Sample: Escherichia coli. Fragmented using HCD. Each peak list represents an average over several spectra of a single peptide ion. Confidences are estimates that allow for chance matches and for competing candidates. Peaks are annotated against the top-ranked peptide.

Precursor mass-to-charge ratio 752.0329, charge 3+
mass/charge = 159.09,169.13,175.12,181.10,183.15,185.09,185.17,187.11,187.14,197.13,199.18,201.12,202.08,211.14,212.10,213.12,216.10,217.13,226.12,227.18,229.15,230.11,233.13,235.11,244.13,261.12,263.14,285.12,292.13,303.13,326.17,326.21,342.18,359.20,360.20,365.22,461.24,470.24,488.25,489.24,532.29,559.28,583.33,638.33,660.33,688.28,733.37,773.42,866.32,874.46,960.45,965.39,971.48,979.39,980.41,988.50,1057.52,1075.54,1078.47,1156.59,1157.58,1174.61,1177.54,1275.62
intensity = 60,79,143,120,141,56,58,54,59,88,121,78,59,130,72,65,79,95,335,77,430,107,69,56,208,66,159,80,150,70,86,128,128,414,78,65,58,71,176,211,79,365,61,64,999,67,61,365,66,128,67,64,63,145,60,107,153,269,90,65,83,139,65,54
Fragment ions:
m/z 175.12: y1
m/z 359.20: y3
m/z 488.25: y4
m/z 559.28: y5
m/z 660.33: y6
m/z 773.42: y7
m/z 874.46: y8
m/z 988.50: y9
m/z 1075.54: y10
m/z 1174.61: y11
m/z 292.13: b2
m/z 342.18: y3-NH3
m/z 470.24: y4-H2O
m/z 971.48: y9-NH3
m/z 1057.52: y10-H2O
m/z 1156.59: y11-H2O
m/z 1157.58: y11-NH3
m/z 185.09: internal-PS
m/z 187.11: internal-VS
m/z 202.08: internal-SN
m/z 216.10: internal-NT
m/z 285.12: internal-SNT-H2O
m/z 303.13: internal-SNT
Possible sequences:
1. YQCIAAICDVVSNTLTAEPSR (secure, 99%)
Theoretical neutral mass: 2253.0770 Da; Explained intensity: 50%; From protein: Fe(2+) transporter FeoB (feoB, P33650); Protein's organism: Escherichia coli; Residues the ladder does not order: Y1-Q2, C3-V10, P19-S20